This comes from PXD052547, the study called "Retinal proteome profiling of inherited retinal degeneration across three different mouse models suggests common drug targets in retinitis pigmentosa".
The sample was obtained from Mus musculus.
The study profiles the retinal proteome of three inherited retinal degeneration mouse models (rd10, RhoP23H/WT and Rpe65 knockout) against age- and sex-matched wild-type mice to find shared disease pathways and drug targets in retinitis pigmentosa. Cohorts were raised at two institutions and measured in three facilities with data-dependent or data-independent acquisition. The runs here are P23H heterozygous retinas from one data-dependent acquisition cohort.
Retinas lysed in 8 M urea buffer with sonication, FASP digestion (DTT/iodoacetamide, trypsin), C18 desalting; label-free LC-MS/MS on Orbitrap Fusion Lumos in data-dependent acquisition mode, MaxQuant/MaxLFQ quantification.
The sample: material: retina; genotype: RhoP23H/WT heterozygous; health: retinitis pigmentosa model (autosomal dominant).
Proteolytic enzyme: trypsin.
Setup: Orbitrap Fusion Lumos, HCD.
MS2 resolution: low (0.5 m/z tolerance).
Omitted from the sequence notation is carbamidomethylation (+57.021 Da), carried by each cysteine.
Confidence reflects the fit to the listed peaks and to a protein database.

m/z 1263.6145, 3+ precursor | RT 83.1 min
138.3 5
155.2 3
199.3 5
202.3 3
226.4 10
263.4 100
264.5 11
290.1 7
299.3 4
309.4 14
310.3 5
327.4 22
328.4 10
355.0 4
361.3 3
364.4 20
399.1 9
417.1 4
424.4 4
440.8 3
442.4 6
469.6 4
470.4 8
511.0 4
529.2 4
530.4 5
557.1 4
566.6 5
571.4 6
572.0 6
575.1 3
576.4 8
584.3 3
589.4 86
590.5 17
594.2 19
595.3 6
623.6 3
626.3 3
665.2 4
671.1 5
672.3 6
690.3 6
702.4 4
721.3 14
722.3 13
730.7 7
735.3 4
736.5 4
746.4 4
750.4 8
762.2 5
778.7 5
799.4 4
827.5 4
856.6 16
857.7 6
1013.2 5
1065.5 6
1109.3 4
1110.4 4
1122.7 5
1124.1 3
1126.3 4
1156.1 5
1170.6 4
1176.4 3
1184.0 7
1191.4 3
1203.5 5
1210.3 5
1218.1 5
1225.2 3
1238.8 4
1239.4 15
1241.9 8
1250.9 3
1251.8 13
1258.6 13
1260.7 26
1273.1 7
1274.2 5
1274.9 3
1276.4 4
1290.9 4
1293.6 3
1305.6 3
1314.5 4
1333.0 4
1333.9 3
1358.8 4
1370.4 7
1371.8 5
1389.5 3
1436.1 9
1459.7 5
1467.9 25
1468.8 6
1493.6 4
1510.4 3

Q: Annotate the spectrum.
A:
263.4: y2+
361.3: b4+
364.4: y3+
589.4: y6+
590.5: y6+ isotope
827.5: b8+
856.6: y9+
857.7: y9+ isotope
1109.3: y21++
1122.7: b22++
1358.8: b13+

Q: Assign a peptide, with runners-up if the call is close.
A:
  AM[Oxidation]AALTDHPYASLTLPDDAASDCLFLRPGLPGATPF - confident